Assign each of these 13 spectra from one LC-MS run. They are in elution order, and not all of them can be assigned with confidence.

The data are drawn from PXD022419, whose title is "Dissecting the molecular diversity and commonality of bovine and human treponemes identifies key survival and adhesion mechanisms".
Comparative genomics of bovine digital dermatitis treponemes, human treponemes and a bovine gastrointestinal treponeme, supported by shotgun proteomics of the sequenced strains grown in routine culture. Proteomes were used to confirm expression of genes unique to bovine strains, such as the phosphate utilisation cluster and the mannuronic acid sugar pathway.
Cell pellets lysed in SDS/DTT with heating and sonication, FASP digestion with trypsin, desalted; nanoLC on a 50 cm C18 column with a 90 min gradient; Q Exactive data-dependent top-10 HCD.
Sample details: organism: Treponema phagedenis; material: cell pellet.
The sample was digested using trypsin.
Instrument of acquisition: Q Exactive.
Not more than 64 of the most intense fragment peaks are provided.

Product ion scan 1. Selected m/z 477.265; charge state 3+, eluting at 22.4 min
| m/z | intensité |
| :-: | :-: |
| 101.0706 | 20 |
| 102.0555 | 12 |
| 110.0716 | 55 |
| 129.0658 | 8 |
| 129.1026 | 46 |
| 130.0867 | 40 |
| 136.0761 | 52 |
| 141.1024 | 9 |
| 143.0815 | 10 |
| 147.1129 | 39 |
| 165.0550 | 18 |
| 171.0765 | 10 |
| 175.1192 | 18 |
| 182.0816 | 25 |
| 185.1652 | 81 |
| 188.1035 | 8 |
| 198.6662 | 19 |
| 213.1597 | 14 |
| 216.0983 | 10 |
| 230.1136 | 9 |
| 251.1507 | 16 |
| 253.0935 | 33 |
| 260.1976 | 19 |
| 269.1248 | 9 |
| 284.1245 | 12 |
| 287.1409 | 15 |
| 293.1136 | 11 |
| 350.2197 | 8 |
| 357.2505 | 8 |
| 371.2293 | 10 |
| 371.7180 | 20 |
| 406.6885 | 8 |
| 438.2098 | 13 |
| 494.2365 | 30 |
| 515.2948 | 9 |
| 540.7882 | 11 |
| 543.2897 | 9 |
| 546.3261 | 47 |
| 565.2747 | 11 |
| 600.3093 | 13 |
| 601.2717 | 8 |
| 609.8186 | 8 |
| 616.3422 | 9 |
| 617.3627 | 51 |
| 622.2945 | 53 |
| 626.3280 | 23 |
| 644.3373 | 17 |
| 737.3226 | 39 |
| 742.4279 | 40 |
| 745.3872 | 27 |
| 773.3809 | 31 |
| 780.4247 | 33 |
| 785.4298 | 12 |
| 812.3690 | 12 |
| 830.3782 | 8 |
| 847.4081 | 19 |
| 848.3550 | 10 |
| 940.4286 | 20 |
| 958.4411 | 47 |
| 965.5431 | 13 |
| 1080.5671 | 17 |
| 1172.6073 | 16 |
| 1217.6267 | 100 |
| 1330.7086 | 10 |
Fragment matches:
mz,ion
147.11,y1
260.20,y2
546.33,y5
617.36,y6
780.42,y7
965.54,y8
1080.57,y9
540.79,y9^2+
1217.63,y10
1330.71,y11
213.16,b2
350.22,b3
129.10,y1-H2O
130.09,y1-NH3
371.23,y3-NH3
600.31,y10-H2O^2+
185.17,a2
129.07,int AG
230.11,int TQ
251.15,int LH
253.09,int HD
438.21,int HDK(cam)
601.27,int HDK(cam)Y
101.07,imm(Q)
110.07,imm(H)
136.08,imm(Y)
Match: VLHDK(cam)YAGTQIK (0.75)

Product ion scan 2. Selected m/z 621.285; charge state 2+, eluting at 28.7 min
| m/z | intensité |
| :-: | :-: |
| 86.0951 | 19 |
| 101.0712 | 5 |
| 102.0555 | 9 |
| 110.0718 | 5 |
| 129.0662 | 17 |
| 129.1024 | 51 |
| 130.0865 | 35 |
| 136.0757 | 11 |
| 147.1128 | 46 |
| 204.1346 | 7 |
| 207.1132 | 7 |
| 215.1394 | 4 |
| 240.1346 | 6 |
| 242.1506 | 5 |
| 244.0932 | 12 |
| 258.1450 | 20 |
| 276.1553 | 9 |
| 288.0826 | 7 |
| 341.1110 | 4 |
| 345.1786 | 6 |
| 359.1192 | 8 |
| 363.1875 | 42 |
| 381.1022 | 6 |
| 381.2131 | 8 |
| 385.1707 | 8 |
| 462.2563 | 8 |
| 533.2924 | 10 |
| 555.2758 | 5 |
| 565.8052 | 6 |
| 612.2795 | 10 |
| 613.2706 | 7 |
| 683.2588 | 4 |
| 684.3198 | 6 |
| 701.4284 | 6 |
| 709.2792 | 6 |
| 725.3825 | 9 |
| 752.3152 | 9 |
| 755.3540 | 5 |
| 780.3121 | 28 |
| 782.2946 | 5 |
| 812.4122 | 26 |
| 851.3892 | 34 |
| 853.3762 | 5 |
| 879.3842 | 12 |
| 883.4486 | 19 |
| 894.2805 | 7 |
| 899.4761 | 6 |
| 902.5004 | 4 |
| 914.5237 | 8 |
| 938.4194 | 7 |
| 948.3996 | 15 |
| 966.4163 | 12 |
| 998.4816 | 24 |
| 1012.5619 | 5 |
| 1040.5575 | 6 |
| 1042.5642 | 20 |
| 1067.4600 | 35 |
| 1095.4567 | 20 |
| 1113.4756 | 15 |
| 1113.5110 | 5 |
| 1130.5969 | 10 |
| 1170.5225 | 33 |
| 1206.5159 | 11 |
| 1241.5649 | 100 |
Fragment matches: none
Match: no peptide assigned

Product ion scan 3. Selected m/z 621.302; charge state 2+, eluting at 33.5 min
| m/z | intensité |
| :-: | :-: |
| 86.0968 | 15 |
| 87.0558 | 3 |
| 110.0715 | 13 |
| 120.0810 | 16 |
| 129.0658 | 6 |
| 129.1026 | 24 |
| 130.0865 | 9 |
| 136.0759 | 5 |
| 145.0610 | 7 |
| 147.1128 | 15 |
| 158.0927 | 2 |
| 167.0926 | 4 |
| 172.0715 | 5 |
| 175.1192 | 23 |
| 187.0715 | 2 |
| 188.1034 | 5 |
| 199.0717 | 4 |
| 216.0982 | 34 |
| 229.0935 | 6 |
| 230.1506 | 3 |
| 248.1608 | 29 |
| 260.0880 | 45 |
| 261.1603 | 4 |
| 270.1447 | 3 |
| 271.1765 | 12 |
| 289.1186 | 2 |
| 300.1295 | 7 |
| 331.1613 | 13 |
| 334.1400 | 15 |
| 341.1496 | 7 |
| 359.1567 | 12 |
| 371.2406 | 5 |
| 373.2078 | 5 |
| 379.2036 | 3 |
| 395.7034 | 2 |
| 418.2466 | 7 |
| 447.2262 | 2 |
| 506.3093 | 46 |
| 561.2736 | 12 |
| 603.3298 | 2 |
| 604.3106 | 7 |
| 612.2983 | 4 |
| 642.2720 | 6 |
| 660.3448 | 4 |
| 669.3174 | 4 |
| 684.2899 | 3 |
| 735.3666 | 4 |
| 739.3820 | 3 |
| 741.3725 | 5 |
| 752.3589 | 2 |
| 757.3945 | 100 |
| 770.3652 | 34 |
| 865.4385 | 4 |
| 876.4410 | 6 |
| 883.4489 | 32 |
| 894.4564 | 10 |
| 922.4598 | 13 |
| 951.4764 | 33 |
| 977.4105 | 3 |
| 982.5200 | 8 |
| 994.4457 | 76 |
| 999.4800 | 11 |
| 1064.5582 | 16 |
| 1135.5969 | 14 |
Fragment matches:
mz,ion
147.11,y1
248.16,y2
669.32,y6
770.37,y7
883.45,y8
982.52,y9
145.06,b2
260.09,b3
359.16,b4
994.45,b10
129.10,y1-H2O
130.09,y1-NH3
230.15,y2-H2O
752.36,y7-H2O
865.44,y8-H2O
341.15,b4-H2O
977.41,b10-NH3
331.16,a4
612.30,precursor-H2O^2+
86.10,imm(L/I)
87.06,imm(N)
Match: SGDVITAVNDTK and a sodium ion in place of a proton (+21.982 Da), position not fixed by the fragments (0.90)

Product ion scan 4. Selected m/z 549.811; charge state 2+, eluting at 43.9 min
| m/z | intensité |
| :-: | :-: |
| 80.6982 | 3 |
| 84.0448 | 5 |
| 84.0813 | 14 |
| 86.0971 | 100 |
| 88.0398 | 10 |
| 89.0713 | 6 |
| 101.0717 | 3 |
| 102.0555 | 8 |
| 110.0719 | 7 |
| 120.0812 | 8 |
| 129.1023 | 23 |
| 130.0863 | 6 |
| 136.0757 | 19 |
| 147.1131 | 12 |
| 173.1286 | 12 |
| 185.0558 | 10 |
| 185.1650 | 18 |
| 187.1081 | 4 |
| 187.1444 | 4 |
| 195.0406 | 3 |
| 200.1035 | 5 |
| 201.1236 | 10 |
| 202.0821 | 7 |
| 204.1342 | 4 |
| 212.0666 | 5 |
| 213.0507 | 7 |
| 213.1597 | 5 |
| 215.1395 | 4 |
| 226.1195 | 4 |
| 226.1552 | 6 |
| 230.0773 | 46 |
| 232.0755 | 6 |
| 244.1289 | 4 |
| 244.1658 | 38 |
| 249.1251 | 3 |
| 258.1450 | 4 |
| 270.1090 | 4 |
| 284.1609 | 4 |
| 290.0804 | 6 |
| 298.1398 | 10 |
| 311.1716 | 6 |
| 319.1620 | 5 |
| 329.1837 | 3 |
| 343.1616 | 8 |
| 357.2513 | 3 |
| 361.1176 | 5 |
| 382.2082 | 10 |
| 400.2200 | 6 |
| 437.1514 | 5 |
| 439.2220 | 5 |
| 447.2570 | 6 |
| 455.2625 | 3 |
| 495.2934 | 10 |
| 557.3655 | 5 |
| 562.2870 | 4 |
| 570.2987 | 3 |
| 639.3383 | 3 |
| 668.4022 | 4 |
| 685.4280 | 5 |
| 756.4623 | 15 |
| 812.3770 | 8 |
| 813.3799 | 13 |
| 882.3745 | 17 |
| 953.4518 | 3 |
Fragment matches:
mz,ion
147.11,y1
244.17,y2
357.25,y3
557.37,y5
685.43,y6
756.46,y7
230.08,b2
343.16,b3
129.10,y1-H2O
130.09,y1-NH3
226.16,y2-H2O
668.40,y6-NH3
212.07,b2-H2O
213.05,b2-NH3
202.08,a2
173.13,int VT-CO
187.14,int TI-CO
200.10,int AQ
201.12,int VT
215.14,int TI
311.17,int QVT-H2O
329.18,int QVT
400.22,int AQVT
84.04,imm(Q-NH3)
84.08,imm(K-NH3)
86.10,imm(L/I)
101.07,imm(Q)
Match: NN(deam)IAQVTIPK (0.55); or N(deam)NIAQVTIPK (0.40)
The fragments leave the site open.

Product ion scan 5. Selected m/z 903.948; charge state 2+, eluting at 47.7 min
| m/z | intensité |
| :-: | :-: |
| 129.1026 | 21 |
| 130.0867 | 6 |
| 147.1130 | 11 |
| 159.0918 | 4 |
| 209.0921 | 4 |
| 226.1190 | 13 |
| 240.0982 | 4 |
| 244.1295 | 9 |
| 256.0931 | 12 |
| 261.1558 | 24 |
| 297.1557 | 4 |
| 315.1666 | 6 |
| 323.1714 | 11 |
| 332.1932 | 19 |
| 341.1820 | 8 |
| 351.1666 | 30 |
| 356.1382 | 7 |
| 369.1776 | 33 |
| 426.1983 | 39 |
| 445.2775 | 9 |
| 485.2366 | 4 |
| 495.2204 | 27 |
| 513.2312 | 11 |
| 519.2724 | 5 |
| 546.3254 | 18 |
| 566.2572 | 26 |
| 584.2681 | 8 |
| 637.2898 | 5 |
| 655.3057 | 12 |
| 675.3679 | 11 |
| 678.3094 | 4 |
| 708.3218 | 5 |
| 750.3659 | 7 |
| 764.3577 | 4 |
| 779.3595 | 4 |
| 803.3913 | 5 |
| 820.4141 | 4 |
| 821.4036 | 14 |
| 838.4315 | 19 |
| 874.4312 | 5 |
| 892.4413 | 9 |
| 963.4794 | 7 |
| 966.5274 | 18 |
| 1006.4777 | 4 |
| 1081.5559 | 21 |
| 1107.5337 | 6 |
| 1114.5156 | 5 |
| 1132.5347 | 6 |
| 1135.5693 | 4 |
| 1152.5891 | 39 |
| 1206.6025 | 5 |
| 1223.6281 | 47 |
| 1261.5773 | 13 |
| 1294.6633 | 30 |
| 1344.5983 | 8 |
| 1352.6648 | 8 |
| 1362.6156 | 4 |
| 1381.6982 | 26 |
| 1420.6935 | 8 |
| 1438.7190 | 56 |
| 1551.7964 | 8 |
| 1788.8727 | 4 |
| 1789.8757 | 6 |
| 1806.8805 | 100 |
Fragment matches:
mz,ion
147.11,y1
261.16,y2
332.19,y3
445.28,y4
546.33,y5
675.37,y6
838.43,y7
966.53,y8
1081.56,y9
1152.59,y10
1223.63,y11
1294.66,y12
1381.70,y13
1438.72,y14
1551.80,y15
256.09,b3
369.18,b4
426.20,b5
513.23,b6
584.27,b7
655.31,b8
485.24,b11^2+
1132.53,b12
1261.58,b13
1362.62,b14
129.10,y1-H2O
130.09,y1-NH3
244.13,y2-NH3
315.17,y3-NH3
820.41,y7-H2O
821.40,y7-NH3
1135.57,y10-NH3
1206.60,y11-NH3
351.17,b4-H2O
495.22,b6-H2O
566.26,b7-H2O
637.29,b8-H2O
1114.52,b12-H2O
1344.60,b14-H2O
341.18,a4
1806.88,precursor
Match: AN(-nh3)SLGSAAADKYETLANK (0.70)

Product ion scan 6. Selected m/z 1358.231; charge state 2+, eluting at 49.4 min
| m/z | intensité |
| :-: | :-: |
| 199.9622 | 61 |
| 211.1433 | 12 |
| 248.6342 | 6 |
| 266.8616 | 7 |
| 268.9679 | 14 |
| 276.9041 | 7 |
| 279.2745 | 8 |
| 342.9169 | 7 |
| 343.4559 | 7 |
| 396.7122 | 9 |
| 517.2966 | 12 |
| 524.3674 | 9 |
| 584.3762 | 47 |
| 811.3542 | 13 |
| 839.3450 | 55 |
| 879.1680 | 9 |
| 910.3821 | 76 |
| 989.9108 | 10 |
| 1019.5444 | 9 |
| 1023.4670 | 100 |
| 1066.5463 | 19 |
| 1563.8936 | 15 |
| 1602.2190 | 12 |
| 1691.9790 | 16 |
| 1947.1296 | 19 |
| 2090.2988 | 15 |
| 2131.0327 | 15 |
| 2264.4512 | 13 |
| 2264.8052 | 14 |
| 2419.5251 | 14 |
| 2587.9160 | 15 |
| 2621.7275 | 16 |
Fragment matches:
mz,ion
584.38,y5
1691.98,y15
1947.13,y18
839.35,b8
910.38,b9
1023.47,b10
811.35,a8
211.14,int PI
Match: AMGQENHAAIKPILEINANN(deam)PIVQK via the M+1 peak (0.65); or AMGQENHAAIKPILEIN(deam)ANNPIVQK via the M+1 peak (0.15); or AMGQENHAAIKPILEINAN(deam)NPIVQK via the M+1 peak (0.10)

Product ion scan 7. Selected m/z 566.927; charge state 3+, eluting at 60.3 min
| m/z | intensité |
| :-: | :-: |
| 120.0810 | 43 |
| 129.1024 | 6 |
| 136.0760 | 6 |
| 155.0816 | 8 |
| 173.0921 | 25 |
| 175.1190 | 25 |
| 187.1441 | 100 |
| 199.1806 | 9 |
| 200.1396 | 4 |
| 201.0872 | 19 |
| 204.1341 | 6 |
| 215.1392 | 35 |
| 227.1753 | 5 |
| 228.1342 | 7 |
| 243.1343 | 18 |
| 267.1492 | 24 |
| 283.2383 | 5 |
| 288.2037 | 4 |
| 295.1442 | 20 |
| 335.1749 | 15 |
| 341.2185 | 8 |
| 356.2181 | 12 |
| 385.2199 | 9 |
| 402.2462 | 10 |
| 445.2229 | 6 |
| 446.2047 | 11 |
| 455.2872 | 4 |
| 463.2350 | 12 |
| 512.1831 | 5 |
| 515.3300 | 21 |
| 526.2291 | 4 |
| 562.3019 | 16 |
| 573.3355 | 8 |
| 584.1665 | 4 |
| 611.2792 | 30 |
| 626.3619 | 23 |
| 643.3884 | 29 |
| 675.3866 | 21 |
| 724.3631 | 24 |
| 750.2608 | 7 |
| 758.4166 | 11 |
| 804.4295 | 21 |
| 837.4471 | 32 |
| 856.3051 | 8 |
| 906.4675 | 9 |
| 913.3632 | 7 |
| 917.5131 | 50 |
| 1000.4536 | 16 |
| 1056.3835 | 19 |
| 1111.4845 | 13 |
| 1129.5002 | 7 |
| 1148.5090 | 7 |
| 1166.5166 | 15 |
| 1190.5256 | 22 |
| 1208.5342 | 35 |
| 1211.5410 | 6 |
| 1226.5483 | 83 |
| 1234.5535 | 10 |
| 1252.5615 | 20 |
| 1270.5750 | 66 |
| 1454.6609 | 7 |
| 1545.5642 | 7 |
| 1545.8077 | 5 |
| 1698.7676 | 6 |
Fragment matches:
mz,ion
175.12,y1
288.20,y2
402.25,y3
515.33,y4
643.39,y5
758.42,y6
1270.58,y10
201.09,b2
1056.38,b9
385.22,y3-NH3
626.36,y5-NH3
1252.56,y10-H2O
173.09,a2
1698.77,precursor
341.22,int LNI
120.08,imm(F)
Match: AEIDPETFDQLNIR with a calcium ion in place of two protons (+37.947 Da); the site is not settled (0.90)

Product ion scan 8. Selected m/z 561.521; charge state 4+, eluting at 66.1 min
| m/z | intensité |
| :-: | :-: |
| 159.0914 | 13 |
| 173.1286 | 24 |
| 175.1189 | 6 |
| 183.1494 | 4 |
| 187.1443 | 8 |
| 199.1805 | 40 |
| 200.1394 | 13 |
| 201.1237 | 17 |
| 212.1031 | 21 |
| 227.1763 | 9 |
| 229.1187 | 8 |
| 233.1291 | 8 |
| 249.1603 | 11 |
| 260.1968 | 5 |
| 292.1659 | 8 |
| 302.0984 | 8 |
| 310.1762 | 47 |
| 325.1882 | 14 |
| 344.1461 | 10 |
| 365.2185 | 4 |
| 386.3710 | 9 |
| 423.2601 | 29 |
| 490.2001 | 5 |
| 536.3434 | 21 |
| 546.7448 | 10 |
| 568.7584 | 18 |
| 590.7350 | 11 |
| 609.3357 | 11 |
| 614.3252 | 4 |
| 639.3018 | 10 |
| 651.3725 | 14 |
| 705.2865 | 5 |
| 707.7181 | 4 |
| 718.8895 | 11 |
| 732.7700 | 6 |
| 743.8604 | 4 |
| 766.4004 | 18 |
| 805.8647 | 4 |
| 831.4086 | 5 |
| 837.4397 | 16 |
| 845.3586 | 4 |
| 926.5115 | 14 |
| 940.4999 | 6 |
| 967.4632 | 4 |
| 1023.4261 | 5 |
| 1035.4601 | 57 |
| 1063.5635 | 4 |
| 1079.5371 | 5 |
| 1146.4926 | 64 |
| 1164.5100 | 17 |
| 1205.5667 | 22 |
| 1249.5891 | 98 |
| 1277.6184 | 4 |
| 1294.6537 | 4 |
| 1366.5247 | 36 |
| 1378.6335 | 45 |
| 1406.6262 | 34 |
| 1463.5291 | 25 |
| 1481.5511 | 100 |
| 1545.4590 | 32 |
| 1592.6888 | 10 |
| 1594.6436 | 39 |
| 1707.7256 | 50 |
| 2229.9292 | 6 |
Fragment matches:
mz,ion
310.18,y2
423.26,y3
536.34,y4
651.37,y5
766.40,y6
837.44,y7
227.18,b2
1164.51,b11
1406.63,b13
1592.69,b15
1707.73,b16
292.17,y2-H2O
1146.49,b11-H2O
199.18,a2
1378.63,a13
302.10,int ADD
344.15,int DDI
Match: LIC(cam)EGANGPITLEADDILYK with a calcium ion in place of two protons (+37.947 Da) (unlocalised) (0.40)

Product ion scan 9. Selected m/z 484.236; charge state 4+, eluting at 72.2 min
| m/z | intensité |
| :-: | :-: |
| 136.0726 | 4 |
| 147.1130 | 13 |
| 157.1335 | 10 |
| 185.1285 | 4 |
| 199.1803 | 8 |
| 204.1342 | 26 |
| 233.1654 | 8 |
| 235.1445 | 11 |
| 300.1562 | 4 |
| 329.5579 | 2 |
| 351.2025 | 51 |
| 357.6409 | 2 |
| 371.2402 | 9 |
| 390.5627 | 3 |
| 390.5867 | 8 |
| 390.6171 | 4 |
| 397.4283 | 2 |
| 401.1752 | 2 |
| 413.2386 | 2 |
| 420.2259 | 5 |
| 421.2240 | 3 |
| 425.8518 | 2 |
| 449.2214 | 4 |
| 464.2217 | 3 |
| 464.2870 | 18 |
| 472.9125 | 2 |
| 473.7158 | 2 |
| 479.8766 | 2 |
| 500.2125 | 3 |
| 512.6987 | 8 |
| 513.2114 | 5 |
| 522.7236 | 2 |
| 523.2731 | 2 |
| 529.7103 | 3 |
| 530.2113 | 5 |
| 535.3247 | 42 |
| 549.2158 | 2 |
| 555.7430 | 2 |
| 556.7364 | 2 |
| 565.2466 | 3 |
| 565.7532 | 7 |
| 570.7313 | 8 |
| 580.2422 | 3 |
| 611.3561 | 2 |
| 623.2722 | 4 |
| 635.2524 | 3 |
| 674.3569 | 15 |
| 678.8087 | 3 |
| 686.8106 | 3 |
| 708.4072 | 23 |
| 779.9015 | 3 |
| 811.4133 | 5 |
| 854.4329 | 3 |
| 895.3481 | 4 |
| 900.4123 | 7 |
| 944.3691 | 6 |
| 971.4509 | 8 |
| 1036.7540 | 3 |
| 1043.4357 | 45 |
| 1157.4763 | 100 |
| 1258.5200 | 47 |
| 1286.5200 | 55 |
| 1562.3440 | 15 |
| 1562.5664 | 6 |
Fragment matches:
mz,ion
147.11,y1
204.13,y2
351.20,y3
464.29,y4
535.32,y5
1043.44,b10
1157.48,b11
1286.52,b12
678.81,y12-NH3^2+
235.14,a2
1258.52,a12
157.13,int IA-CO
185.13,int IA
Match: VYGAGIDTLDNEIAIFGK plus a calcium ion in place of two protons (+37.947 Da), site not determined (0.40)

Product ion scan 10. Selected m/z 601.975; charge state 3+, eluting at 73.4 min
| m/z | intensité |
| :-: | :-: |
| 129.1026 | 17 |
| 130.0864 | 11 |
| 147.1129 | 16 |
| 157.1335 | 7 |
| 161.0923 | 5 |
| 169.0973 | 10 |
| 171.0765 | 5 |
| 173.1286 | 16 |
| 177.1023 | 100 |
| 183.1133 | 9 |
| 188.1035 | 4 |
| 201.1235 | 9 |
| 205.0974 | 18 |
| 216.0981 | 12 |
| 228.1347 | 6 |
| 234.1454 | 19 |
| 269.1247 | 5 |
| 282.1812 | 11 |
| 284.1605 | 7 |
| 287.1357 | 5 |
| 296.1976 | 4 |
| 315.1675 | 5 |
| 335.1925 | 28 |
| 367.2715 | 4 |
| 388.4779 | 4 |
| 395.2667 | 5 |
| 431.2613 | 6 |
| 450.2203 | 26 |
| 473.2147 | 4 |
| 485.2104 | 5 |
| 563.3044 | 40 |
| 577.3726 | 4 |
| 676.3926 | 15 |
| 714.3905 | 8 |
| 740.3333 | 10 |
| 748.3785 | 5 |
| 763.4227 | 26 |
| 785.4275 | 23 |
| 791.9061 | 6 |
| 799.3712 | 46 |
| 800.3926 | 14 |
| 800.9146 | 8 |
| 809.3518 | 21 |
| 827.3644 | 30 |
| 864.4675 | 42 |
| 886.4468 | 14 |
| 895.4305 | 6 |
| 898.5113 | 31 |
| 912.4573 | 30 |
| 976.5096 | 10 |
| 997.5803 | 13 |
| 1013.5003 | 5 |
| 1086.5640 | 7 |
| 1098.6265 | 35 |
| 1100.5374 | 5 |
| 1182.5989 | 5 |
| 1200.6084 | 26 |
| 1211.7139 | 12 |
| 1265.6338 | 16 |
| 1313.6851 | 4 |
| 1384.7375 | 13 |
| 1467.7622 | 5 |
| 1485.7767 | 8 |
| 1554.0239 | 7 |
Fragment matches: none
Match: not identified

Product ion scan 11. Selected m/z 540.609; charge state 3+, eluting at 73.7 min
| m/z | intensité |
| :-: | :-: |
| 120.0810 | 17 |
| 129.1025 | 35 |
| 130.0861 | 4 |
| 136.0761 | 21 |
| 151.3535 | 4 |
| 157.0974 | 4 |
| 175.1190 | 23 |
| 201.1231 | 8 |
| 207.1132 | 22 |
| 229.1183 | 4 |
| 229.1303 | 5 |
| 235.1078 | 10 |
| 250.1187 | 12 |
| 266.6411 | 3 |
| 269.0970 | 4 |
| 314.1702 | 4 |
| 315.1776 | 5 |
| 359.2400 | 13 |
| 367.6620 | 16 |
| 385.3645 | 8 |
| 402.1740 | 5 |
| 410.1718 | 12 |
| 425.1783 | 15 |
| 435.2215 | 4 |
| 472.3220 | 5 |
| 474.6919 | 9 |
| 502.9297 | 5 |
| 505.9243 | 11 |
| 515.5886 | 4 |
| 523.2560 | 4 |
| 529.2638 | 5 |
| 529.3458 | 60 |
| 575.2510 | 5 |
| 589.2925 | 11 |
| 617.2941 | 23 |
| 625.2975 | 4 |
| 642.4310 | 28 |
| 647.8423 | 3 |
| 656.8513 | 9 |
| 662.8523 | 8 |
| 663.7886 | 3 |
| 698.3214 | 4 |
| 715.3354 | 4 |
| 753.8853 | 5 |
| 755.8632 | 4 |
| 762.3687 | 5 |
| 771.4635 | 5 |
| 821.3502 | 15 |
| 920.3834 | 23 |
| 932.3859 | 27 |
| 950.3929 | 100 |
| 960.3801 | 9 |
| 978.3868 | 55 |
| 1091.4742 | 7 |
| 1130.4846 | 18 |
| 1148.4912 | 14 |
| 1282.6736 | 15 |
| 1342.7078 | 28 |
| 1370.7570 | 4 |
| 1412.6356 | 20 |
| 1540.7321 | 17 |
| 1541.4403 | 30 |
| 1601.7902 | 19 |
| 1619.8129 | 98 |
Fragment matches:
mz,ion
175.12,y1
359.24,y3
472.32,y4
529.35,y5
642.43,y6
1342.71,y12
978.39,b8
1091.47,b9
1148.49,b10
229.13,y2-NH3
662.85,y12-H2O^2+
960.38,b8-H2O
1130.48,b10-H2O
250.12,a2
950.39,a8
1619.81,precursor
136.08,imm(Y)
Match: NYGLYISELGLLAR + a calcium ion in place of two protons (+37.947 Da) (site open) (0.40)

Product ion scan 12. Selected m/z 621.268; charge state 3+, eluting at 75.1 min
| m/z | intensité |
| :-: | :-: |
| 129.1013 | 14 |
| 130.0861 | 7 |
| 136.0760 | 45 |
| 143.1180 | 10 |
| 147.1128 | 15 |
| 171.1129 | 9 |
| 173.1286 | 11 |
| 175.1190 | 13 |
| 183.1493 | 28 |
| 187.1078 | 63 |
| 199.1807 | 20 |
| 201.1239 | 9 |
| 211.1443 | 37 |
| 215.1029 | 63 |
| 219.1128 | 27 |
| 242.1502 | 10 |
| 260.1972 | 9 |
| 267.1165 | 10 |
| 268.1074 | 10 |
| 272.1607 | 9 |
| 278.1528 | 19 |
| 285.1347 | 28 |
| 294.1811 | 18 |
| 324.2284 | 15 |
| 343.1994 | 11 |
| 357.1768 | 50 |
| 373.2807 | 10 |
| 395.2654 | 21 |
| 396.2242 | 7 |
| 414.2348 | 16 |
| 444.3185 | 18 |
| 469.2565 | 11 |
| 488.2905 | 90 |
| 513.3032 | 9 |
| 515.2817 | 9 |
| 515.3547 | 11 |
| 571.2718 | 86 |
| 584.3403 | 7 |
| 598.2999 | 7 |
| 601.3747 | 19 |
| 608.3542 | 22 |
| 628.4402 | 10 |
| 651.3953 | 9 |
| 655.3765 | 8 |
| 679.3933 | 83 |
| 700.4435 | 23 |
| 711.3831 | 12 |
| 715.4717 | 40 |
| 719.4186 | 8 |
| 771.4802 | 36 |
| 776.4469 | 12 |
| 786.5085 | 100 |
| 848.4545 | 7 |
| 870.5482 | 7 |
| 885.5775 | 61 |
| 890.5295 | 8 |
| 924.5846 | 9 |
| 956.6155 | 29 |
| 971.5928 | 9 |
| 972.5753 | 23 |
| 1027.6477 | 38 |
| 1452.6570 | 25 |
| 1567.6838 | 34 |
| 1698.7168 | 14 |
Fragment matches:
mz,ion
175.12,y1
469.26,y3
598.30,y4
711.38,y5
1452.66,y11
1567.68,y12
1698.72,y13
267.12,a2
136.08,imm(Y)
Match: YMDC(cam)LPAYDLEFFR with a sodium ion in place of a proton (+21.982 Da); the site is not settled (0.40)

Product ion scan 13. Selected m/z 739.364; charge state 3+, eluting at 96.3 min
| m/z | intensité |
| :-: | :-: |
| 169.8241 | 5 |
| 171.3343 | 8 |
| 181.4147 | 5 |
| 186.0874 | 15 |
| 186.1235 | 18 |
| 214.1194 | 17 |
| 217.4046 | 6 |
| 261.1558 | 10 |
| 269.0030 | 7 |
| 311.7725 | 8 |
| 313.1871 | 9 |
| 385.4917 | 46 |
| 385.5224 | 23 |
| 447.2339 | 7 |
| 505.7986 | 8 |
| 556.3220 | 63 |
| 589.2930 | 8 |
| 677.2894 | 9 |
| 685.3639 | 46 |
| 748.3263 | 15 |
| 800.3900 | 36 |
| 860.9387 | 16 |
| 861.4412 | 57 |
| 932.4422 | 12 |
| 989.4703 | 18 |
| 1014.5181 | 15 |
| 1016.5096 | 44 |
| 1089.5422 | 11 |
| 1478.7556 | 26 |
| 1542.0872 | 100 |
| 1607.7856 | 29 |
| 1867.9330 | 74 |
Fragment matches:
mz,ion
556.32,y5
685.36,y6
800.39,y7
1014.52,y9
1607.79,y14
860.94,y15^2+
1867.93,y16
186.09,b2
Match: ANYFLESILETLDEPLNGR with a sodium ion in place of a proton (+21.982 Da); the site is not settled (0.40)